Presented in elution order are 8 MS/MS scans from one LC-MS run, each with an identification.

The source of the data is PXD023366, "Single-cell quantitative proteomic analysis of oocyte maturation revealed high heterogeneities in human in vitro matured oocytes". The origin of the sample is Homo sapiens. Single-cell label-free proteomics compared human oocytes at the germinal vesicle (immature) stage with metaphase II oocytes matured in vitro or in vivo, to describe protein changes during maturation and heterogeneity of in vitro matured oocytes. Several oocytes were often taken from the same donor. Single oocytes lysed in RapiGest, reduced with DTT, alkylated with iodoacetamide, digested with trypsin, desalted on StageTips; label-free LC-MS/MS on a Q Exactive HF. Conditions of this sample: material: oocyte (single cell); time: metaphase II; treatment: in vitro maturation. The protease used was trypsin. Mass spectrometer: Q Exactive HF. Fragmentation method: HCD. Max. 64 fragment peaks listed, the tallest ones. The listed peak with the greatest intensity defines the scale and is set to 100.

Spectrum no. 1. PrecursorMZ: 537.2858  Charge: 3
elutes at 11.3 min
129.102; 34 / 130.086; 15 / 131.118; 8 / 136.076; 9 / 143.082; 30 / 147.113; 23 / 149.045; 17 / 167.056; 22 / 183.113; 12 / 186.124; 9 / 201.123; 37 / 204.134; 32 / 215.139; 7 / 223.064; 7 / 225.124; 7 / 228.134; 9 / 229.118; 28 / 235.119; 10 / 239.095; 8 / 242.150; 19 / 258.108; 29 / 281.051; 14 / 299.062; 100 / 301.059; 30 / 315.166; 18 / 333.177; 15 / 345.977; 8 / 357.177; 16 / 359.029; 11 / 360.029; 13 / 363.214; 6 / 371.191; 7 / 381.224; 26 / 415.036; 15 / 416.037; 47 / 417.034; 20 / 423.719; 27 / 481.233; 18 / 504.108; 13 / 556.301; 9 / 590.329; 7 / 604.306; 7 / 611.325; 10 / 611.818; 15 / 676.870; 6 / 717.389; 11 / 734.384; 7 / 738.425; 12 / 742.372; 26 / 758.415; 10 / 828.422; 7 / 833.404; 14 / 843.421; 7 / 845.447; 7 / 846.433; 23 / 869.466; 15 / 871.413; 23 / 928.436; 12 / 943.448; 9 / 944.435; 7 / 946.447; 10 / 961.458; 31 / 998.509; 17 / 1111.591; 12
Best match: AADLQLEMTQKPHK
Estimated probability: 0.99
Runners-up: -
Share of listed intensity explained: 27% | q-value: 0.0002
Peak assignments: 147.113: y1; 381.224: y3; 738.425: y6; 869.466: y7; 998.509: y8; 1111.591: y9; 556.301: y9^2; 676.870: y11^2; 734.384: y12^2; 143.082: b2; 258.108: b3; 371.191: b4; 129.102: y1-18; 130.086: y1-17; 363.214: y3-18; 611.325: y10-18^2; 611.818: y10-17^2; 357.177: int. DLQ

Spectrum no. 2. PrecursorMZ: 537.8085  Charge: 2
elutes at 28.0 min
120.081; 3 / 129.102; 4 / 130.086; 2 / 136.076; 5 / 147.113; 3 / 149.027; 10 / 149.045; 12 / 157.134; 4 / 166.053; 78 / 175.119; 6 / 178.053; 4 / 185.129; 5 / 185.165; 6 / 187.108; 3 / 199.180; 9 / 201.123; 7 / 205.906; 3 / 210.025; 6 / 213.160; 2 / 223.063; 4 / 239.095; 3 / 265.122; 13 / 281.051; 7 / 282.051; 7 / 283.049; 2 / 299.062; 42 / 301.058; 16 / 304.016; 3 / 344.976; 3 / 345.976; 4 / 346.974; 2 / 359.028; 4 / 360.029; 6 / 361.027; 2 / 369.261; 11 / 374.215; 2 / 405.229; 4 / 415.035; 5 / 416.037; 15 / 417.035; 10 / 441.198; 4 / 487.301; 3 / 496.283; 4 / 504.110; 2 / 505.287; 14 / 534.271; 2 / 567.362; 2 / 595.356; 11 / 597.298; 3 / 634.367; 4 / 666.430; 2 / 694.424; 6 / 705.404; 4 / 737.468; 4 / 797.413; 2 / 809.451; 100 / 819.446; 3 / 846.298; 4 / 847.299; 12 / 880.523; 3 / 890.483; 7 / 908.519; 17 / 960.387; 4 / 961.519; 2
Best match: LAANAFLAQR
Estimated probability: 0.90
Runners-up: -
Share of listed intensity explained: 8% | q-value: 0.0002
Peak assignments: 175.119: y1; 374.215: y3; 487.301: y4; 634.367: y5; 705.404: y6; 819.446: y7; 890.483: y8; 961.519: y9; 185.129: b2; 157.134: a2; 120.081: F immonium

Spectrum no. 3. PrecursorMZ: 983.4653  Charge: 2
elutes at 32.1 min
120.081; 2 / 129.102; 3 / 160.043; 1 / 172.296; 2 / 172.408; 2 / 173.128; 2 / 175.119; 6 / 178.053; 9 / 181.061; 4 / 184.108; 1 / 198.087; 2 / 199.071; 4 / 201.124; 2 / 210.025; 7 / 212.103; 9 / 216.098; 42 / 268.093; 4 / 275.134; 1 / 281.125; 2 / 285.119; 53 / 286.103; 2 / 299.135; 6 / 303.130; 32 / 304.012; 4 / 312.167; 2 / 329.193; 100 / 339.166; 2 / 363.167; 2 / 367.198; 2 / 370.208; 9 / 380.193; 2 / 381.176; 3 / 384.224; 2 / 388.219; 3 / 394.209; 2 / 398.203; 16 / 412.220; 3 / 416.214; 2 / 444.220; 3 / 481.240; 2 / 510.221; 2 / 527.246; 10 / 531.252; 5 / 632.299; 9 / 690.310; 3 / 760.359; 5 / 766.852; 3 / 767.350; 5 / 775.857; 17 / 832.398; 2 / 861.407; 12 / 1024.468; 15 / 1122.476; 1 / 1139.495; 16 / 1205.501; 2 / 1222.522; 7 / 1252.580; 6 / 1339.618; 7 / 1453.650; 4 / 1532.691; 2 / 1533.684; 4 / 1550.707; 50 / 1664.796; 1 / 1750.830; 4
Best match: SQSLPNSLDYTQTSDPGR
Estimated probability: 0.99
Runners-up: -
Share of listed intensity explained: 86% | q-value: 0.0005
Peak assignments: 175.119: y1; 329.193: y3; 444.220: y4; 531.252: y5; 632.299: y6; 760.359: y7; 861.407: y8; 1024.468: y9; 1139.495: y10; 1252.580: y11; 1339.618: y12; 1453.650: y13; 1550.707: y14; 775.857: y14^2; 832.398: y15^2; 1750.830: y16; 216.098: b2; 303.130: b3; 416.214: b4; 312.167: y3-17; 1122.476: y10-17; 1532.691: y14-18; 1533.684: y14-17; 766.852: y14-18^2; 767.350: y14-17^2; 198.087: b2-18; 199.071: b2-17; 285.119: b3-18; 286.103: b3-17; 398.203: b4-18; 275.134: a3; 388.219: a4; 173.128: int. SL-28; 184.108: int. PN-28; 201.124: int. SL; 212.103: int. PN; 281.125: int. PNS-18; 299.135: int. PNS; 412.220: int. SLPN; 527.246: int. PNSLD; 690.310: int. PNSLDY

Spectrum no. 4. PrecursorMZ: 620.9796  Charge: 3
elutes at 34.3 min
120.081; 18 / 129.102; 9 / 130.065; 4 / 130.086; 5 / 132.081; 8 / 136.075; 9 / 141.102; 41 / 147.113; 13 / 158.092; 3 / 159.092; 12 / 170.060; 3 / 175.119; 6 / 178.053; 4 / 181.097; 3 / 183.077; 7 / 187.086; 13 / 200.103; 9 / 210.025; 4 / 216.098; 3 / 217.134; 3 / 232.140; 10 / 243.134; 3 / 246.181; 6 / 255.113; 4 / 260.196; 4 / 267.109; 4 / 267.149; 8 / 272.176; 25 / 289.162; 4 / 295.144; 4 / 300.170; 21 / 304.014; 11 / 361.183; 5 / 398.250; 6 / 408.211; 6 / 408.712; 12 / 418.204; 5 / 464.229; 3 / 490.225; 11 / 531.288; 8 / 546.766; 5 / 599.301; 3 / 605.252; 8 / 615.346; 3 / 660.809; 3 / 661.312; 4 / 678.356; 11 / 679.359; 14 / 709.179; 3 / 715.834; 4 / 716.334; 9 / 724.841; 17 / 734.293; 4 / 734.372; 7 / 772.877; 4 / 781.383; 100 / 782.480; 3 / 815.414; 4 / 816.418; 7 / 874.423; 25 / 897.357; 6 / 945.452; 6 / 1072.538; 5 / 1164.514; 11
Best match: LWIQRPGIYEDEEGR
Estimated probability: 0.99
Runners-up: -
Share of listed intensity explained: 51% | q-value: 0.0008
Peak assignments: 175.119: y1; 232.140: y2; 361.183: y3; 181.097: y3^2; 490.225: y4; 605.252: y5; 734.293: y6; 897.357: y7; 1164.514: y10; 660.809: y11^2; 724.841: y12^2; 781.383: y13^2; 874.423: y14^2; 300.170: b2; 158.092: y1-17; 715.834: y12-18^2; 716.334: y12-17^2; 772.877: y13-17^2; 272.176: a2; 398.250: int. IQR; 136.075: Y immonium; 159.092: W immonium; 661.312: y11^2 iso1

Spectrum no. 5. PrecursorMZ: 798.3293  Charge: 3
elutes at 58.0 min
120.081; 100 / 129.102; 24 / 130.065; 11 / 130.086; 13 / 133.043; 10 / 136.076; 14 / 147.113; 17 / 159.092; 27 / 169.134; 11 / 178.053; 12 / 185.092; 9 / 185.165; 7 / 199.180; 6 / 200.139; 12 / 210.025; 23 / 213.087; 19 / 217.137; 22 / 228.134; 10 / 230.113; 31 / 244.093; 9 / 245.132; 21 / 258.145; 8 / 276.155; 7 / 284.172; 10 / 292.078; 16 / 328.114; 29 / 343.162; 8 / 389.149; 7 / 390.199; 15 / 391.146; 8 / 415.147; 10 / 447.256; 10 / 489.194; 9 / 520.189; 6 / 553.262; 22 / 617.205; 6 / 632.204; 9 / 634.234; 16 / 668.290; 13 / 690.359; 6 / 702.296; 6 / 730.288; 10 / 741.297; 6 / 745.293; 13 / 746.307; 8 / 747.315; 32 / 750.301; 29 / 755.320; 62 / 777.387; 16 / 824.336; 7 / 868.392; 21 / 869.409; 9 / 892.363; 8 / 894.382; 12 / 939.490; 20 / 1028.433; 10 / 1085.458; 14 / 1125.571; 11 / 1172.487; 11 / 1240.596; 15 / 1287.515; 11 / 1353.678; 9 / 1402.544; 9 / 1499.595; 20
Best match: MC[Carbamidomethyl]VENIFPDDSGC[Carbamidomethyl]ISDYNEK
Estimated probability: 0.99
Runners-up: -
Share of listed intensity explained: 64% | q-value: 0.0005
Peak assignments: 147.113: y1; 276.155: y2; 390.199: y3; 553.262: y4; 668.290: y5; 755.320: y6; 1028.433: y8; 1085.458: y9; 1172.487: y10; 1287.515: y11; 1402.544: y12; 1499.595: y13; 750.301: y13^2; 292.078: b2; 391.146: b3; 520.189: b4; 634.234: b5; 747.315: b6; 894.382: b7; 129.102: y1-18; 130.086: y1-17; 258.145: y2-18; 741.297: y13-18^2; 617.205: b5-17; 730.288: b6-17; 185.092: int. PD-28; 200.139: int. NI-28; 213.087: int. PD; 228.134: int. NI; 244.093: int. EN; 328.114: int. PDD; 343.162: int. VEN; 389.149: int. C[Carbamidomethyl]VE; 415.147: int. PDDS; 120.081: F immonium; 133.043: C(cam) immonium; 136.076: Y immonium

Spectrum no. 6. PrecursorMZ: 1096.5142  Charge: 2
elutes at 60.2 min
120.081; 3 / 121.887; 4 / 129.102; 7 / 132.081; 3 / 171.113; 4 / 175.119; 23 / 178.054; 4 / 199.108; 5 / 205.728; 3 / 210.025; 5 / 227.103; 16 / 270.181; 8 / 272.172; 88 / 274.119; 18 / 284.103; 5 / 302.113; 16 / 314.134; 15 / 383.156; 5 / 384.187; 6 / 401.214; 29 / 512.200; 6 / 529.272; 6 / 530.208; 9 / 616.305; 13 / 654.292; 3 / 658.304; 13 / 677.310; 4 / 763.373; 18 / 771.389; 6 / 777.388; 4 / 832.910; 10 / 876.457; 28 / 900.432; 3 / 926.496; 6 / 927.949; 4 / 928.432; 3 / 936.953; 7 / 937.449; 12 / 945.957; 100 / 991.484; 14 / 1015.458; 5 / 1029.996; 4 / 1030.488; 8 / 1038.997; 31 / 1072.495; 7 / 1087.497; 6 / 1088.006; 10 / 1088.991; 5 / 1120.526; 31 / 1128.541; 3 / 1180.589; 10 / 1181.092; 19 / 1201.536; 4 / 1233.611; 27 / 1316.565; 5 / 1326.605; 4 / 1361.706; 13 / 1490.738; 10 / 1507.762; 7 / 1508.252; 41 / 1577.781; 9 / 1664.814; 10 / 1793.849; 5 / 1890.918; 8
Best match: DWPESSEKIEDIFSQPER
Estimated probability: 0.99
Runners-up: -
Share of listed intensity explained: 68% | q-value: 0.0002
Peak assignments: 175.119: y1; 401.214: y3; 529.272: y4; 616.305: y5; 763.373: y6; 876.457: y7; 991.484: y8; 1120.526: y9; 1233.611: y10; 1361.706: y11; 1490.738: y12; 1577.781: y13; 1664.814: y14; 832.910: y14^2; 1793.849: y15; 1890.918: y16; 945.957: y16^2; 1038.997: y17^2; 302.113: b2; 1072.495: b9; 1201.536: b10; 1316.565: b11; 384.187: y3-17; 936.953: y16-18^2; 937.449: y16-17^2; 1029.996: y17-18^2; 1030.488: y17-17^2; 284.103: b2-18; 274.119: a2; 1087.497: precursor-18^2; 1088.006: precursor-17^2; 199.108: int. PE-28; 227.103: int. PE; 314.134: int. PES; 530.208: int. PESSE; 658.304: int. PESSEK; 120.081: F immonium

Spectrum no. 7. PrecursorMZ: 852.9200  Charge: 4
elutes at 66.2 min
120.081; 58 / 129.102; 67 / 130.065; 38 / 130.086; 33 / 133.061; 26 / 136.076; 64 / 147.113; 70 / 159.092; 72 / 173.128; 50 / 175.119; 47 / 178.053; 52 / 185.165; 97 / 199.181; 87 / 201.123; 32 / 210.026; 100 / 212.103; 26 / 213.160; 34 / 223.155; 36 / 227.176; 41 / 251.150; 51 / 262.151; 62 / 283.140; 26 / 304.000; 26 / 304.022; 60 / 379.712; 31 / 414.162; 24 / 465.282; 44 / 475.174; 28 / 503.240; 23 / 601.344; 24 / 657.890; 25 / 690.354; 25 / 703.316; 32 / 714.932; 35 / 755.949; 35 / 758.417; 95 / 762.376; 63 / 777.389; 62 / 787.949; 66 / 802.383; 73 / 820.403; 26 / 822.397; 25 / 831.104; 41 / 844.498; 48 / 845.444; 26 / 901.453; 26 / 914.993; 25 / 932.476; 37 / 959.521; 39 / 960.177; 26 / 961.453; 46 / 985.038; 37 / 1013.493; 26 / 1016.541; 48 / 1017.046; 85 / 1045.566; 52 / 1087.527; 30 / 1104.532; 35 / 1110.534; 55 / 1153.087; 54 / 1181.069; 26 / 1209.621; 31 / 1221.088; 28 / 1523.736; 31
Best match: QAVMSAQHFVSTEQVELPGPGQWVVAEC[Carbamidomethyl]PAR
Estimated probability: 0.90
Runners-up: -
Share of listed intensity explained: 17% | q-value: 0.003
Peak assignments: 175.119: y1; 503.240: y4; 703.316: y6; 802.383: y7; 901.453: y8; 1087.527: y9; 1523.736: y14; 762.376: y14^2; 822.397: b15^2; 120.081: F immonium; 159.092: W immonium

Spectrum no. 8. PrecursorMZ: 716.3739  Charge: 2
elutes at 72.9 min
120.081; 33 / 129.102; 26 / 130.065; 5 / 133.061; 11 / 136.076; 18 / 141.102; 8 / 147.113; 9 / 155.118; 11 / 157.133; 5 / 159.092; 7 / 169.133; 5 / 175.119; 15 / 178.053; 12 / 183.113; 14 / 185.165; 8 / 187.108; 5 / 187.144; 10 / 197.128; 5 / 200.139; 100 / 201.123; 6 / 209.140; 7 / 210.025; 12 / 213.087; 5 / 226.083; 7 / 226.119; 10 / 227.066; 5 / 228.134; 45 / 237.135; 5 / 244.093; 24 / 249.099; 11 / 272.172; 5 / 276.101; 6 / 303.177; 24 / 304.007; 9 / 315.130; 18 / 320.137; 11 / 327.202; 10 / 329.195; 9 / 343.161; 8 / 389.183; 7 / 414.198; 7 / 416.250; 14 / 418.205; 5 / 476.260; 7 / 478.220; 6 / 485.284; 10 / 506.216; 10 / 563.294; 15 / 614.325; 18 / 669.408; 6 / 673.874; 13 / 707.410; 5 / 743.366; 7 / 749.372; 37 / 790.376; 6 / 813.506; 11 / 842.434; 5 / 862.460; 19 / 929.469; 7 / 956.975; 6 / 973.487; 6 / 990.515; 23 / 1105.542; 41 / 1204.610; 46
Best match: NIVDQIWSFGPR
Estimated probability: 0.99
Runners-up: -
Share of listed intensity explained: 52% | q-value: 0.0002
Peak assignments: 175.119: y1; 272.172: y2; 329.195: y3; 476.260: y4; 563.294: y5; 749.372: y6; 862.460: y7; 990.515: y8; 1105.542: y9; 1204.610: y10; 228.134: b2; 327.202: b3; 973.487: y8-17; 200.139: a2; 244.093: int. DQ; 343.161: int. VDQ; 389.183: int. SFGP; 120.081: F immonium; 159.092: W immonium